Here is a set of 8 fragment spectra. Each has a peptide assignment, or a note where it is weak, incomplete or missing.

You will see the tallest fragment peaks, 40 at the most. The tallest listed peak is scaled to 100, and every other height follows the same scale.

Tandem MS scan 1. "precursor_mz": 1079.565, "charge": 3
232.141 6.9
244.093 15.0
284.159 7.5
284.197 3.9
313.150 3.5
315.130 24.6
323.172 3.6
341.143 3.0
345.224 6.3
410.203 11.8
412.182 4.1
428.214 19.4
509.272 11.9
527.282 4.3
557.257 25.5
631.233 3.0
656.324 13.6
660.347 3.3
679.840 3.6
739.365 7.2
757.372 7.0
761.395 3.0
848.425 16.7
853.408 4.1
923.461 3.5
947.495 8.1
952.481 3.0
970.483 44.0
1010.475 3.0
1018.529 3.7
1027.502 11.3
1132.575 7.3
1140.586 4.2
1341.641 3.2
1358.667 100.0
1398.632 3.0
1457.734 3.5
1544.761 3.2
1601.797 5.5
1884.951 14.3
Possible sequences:
1. (+57.02)-DAALEVTNVGLLVPVSGSVPENAVSTWEIGR, likely
Peaks accounted for:
* 232.141 = y2
* 244.093 = b2
* 284.159 = int(PVS)
* 284.197 = int(GLL)
* 315.130 = b3
* 341.143 = int(PEN)
* 345.224 = y3
* 410.203 = b4-18
* 412.182 = int(PENA)
* 428.214 = b4
* 527.282 = int(PVSGSV)
* 557.257 = b5
* 656.324 = b6
* 660.347 = y5
* 679.840 = y12^2+
* 739.365 = b7-18
* 757.372 = b7
* 761.395 = y6
* 848.425 = y7
* 853.408 = b8-18
* 947.495 = y8
* 952.481 = b9-18
* 970.483 = b9
* 1010.475 = b10-17
* 1018.529 = y9
* 1027.502 = b10
* 1132.575 = y10
* 1140.586 = b11
* 1341.641 = y12-17
* 1358.667 = y12
* 1457.734 = y13
* 1544.761 = y14
* 1601.797 = y15
* 1884.951 = y18

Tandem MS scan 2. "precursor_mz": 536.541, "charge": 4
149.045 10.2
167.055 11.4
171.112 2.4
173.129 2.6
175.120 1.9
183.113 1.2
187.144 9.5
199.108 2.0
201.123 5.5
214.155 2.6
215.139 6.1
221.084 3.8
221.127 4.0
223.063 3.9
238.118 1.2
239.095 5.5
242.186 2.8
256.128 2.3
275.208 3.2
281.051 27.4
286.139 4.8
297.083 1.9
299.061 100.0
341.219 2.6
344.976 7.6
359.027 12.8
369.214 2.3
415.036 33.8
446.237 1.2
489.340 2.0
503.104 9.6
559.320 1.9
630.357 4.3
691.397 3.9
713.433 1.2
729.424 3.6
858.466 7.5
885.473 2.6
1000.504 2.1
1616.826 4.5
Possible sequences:
1. (+57.02)-LDLKPTGLTFDGHSDTLKK, unlikely
Peaks accounted for:
* 171.112 = b1
* 275.208 = y2
* 286.139 = b2
* 489.340 = y4
* 691.397 = y6
* 885.473 = y8
* 1000.504 = y9
* 1616.826 = y15

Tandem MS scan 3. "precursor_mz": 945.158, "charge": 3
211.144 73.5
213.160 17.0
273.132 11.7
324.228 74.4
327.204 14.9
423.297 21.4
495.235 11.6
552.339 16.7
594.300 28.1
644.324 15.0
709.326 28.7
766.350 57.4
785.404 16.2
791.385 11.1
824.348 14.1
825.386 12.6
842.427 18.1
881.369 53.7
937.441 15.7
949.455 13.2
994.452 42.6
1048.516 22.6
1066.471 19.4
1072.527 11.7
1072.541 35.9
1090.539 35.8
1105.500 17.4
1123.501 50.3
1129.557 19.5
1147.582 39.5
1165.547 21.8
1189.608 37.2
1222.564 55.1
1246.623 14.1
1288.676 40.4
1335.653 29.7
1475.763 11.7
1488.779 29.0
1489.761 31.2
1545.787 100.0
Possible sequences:
1. LVNWC(+57.02)TALNTALSTLEVENKEITGR picked at isotope +1, possible
Peaks accounted for:
* 213.160 = b2
* 327.204 = b3
* 1072.527 = b9
* 1129.557 = b20^2+
* 1475.763 = y13
* 1545.787 = b14

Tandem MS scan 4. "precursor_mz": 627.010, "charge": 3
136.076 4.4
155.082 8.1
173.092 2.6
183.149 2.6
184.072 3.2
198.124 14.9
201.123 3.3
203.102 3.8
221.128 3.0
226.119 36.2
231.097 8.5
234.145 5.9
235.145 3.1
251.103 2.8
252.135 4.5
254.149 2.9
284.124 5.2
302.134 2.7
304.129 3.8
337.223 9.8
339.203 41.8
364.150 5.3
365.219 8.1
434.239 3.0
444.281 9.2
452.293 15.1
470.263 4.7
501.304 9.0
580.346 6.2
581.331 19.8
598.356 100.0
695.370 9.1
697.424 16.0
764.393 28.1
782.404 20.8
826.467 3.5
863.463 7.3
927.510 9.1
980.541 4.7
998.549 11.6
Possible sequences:
1. (+57.02)-PAILENSVATEVPGPLSK, probable
Chemical formula: C83H139N21O28; Explained intensity: 88%
Peaks accounted for:
* 155.082 = b1
* 173.092 = int(AT)
* 198.124 = a2
* 201.123 = int(LS)
* 203.102 = int(TE-28)
* 226.119 = b2
* 231.097 = int(TE)
* 234.145 = y2
* 252.135 = int(PGP)
* 254.149 = int(VPG)
* 284.124 = int(ATE-18)
* 302.134 = int(ATE)
* 339.203 = b3
* 365.219 = int(PGPL)
* 444.281 = y4
* 470.263 = int(ILEN)
* 501.304 = y5
* 580.346 = y6-18
* 581.331 = b5
* 598.356 = y6
* 695.370 = b6
* 697.424 = y7
* 764.393 = b7-18
* 782.404 = b7
* 826.467 = y8
* 863.463 = b8-18
* 927.510 = y9
* 980.541 = y10-18
* 998.549 = y10

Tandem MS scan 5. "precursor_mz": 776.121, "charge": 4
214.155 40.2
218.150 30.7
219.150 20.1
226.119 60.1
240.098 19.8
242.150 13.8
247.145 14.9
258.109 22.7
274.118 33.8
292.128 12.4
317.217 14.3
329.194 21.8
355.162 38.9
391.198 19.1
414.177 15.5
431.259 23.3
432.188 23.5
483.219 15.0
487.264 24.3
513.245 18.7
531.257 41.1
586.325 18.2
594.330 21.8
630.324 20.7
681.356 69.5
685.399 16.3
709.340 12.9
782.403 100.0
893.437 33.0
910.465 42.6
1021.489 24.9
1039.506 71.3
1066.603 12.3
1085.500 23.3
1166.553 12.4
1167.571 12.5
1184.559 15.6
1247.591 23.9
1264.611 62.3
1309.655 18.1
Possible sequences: no confident match

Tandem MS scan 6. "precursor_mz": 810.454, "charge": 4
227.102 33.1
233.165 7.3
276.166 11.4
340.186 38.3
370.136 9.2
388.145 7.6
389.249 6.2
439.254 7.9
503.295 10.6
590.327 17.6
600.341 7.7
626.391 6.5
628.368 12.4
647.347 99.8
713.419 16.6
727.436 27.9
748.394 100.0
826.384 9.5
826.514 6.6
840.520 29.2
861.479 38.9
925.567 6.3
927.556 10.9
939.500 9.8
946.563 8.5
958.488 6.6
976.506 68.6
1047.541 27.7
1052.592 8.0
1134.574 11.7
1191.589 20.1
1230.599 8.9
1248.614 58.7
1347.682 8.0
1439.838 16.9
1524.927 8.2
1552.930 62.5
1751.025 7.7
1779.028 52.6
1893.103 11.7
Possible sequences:
1. (+57.02)-KLSEIVLSKVEGVLPELVGGSADLTGSNLTR, possible
2. K(+57.02)LSEIVLSKVEGVLPELVGGSADLTGSNLTR, unlikely
3. KLSE(+57.02)IVLSKVEGVLPELVGGSADLTGSNLTR, unlikely
Positional isomers that this scan does not fully resolve.
Peaks accounted for under the best match:
* 227.102 = int(PE)
* 276.166 = y2
* 340.186 = int(LPE)
* 389.249 = y3
* 439.254 = int(VLPE)
* 503.295 = y4
* 590.327 = y5
* 628.368 = b5
* 647.347 = y6
* 727.436 = b6
* 748.394 = y7
* 840.520 = b7
* 861.479 = y8
* 927.556 = b8
* 946.563 = b17^2+
* 958.488 = y9-18
* 976.506 = y9
* 1047.541 = y10
* 1134.574 = y11
* 1191.589 = y12
* 1230.599 = y13-18
* 1248.614 = y13
* 1347.682 = y14
* 1439.838 = b13
* 1524.927 = a14
* 1552.930 = b14
* 1751.025 = a16
* 1779.028 = b16

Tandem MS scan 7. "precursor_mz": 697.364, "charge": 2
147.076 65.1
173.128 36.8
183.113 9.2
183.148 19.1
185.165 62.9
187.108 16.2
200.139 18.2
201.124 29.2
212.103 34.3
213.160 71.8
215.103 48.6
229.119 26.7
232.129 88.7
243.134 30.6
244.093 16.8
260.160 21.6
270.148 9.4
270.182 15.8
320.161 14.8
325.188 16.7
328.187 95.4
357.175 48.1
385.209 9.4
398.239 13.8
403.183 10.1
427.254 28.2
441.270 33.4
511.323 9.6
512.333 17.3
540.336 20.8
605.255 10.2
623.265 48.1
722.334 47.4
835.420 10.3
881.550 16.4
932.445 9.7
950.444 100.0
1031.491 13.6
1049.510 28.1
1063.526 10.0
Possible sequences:
1. VTSDYGVLDVLVN, confident
Chemical formula: C62H100N14O22; Explained intensity: 71%
Peaks accounted for:
* 173.128 = a2
* 183.113 = b2-18
* 185.165 = int(VL-28)
* 201.124 = b2
* 213.160 = int(VL)
* 215.103 = y2-17
* 229.119 = int(LD)
* 232.129 = y2
* 260.160 = a3
* 270.148 = b3-18
* 270.182 = int(GVL)
* 320.161 = int(YGV)
* 328.187 = y3-17
* 385.209 = int(GVLD)
* 403.183 = b4
* 427.254 = y4-17
* 441.270 = int(LDVL)
* 605.255 = b6-18
* 623.265 = b6
* 722.334 = b7
* 835.420 = b8
* 932.445 = b9-18
* 950.444 = b9
* 1031.491 = b10-18
* 1049.510 = b10

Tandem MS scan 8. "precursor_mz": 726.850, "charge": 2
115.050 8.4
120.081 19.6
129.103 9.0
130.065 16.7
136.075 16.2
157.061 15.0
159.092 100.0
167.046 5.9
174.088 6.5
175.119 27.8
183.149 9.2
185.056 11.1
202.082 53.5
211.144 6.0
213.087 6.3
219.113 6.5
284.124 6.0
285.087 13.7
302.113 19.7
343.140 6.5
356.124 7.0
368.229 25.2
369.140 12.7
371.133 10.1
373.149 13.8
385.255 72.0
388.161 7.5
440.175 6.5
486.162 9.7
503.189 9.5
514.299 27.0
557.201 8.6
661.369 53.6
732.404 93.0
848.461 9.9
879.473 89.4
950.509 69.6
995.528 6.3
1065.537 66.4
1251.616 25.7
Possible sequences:
1. SNWDAFAFEPIR, confident
Chemical formula: C68H93N17O19; Explained intensity: 85%
Peaks accounted for:
* 120.081 = imm. F
* 159.092 = imm. W
* 174.088 = a2
* 175.119 = y1
* 183.149 = int(PI-28)
* 185.056 = b2-17
* 202.082 = b2
* 211.144 = int(PI)
* 219.113 = int(AF)
* 302.113 = int(WD)
* 368.229 = y3-17
* 371.133 = b3-17
* 373.149 = int(WDA)
* 385.255 = y3
* 388.161 = b3
* 486.162 = b4-17
* 503.189 = b4
* 514.299 = y4
* 557.201 = b5-17
* 661.369 = y5
* 732.404 = y6
* 879.473 = y7
* 950.509 = y8
* 1065.537 = y9
* 1251.616 = y10

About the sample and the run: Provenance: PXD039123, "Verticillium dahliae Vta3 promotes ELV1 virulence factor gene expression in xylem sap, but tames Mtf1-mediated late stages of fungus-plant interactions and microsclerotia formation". The sample is from Verticillium dahliae JR2. For digestion, trypsin was used. Recorded on Q Exactive HF. Fragment peaks have been charge-reduced to 1+ wherever their charge could be determined.